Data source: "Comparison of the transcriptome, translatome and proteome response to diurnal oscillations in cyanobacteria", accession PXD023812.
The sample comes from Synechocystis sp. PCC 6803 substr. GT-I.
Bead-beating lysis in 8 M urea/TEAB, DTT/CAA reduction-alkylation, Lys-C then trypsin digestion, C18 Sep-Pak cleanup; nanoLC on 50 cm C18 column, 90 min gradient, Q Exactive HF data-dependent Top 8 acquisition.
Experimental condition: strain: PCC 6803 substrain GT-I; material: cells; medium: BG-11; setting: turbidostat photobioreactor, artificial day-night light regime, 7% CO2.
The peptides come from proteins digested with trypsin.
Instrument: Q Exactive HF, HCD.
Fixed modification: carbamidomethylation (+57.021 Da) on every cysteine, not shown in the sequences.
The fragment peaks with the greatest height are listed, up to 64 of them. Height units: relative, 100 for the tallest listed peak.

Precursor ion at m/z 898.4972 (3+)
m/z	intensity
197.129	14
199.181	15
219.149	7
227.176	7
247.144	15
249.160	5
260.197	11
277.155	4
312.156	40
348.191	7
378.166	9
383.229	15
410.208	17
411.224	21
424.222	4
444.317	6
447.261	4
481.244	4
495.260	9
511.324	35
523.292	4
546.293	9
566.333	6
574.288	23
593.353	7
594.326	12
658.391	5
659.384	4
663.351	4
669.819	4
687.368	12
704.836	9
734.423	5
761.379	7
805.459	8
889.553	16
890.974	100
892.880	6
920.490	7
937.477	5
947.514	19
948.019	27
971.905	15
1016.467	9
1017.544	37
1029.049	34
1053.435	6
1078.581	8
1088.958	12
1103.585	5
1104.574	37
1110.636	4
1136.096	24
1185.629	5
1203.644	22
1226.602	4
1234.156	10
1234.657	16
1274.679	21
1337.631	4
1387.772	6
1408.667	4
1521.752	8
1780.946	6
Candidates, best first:
1. LIPVDVYIPGCPPRPEAIFDAIIK (prob. 90%)
Modified residues: only the fixed ones; Chemical formula: C127H201N29O33S; Precursor mass error: +1.3 ppm; Backbone bonds with an ion: 9 of 23; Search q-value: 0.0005; From protein: NAD(P)H-quinone oxidoreductase subunit K 1 (ndhK1, P19050); Residues: 148-171; Neutral mass: 2692.470 Da; Order not fixed by the main ion series: P9-D20, A21-I22, I23-K24
Peak labels:
197.129	14	?
199.181	15	a2
219.149	7	?
227.176	7	b2
247.144	15	?
249.160	5	?
260.197	11	y2
277.155	4	?
312.156	40	internal PVD
348.191	7	?
378.166	9	internal DVY
383.229	15	?
410.208	17	?
411.224	21	internal PVDV
424.222	4	?
444.317	6	y4
447.261	4	?
481.244	4	?
495.260	9	?
511.324	35	?
523.292	4	?
546.293	9	?
566.333	6	?
574.288	23	internal PVDVY
593.353	7	?
594.326	12	?
658.391	5	?
659.384	4	?
663.351	4	?
669.819	4	?
687.368	12	internal PVDVYI
704.836	9	?
734.423	5	?
761.379	7	?
805.459	8	?
889.553	16	?
890.974	100	y16++
892.880	6	?
920.490	7	?
937.477	5	?
947.514	19	y17++
948.019	27	y17++ isotope
971.905	15	?
1016.467	9	?
1017.544	37	?
1029.049	34	y18++
1053.435	6	?
1078.581	8	y19++
1088.958	12	?
1103.585	5	?
1104.574	37	?
1110.636	4	?
1136.096	24	y20++
1185.629	5	y21++
1203.644	22	?
1226.602	4	?
1234.156	10	y22++
1234.657	16	y22++ isotope
1274.679	21	?
1337.631	4	?
1387.772	6	?
1408.667	4	?
1521.752	8	?
1780.946	6	y16